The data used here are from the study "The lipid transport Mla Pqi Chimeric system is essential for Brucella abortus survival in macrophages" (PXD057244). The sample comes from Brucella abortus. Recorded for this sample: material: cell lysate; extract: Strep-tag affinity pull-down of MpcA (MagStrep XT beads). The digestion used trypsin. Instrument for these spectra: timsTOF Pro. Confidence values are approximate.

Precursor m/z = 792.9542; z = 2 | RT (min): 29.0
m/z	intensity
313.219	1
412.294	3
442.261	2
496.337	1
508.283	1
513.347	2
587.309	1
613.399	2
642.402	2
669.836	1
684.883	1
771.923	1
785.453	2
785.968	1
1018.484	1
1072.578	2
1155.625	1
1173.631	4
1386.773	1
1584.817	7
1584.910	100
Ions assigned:
- 508.283: y11++
- 1072.578: y12
- 1173.631: y13
- 587.309: y13++
- 313.219: b3
- 412.294: b4
- 513.347: b5
- 1155.625: b13
- 684.883: y15-NH3++
- 1584.910: precursor
Proposed sequence: KALVTGATGGLGEAIAR - high
Mods: none | Theoretical neutral mass: 1583.8995 Da | Intensity explained: 85% | Bond coverage: 5 of 16 | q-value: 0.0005 | From protein: 3-oxoacyl-[acyl-carrier-protein] reductase (fabG, Q57EQ9) | Residues: 8-24 | Organism: Brucella abortus | Measured neutral mass: 1583.894 Da | Residues whose order the peaks leave open: K1-L3, A7-E13, A14-R17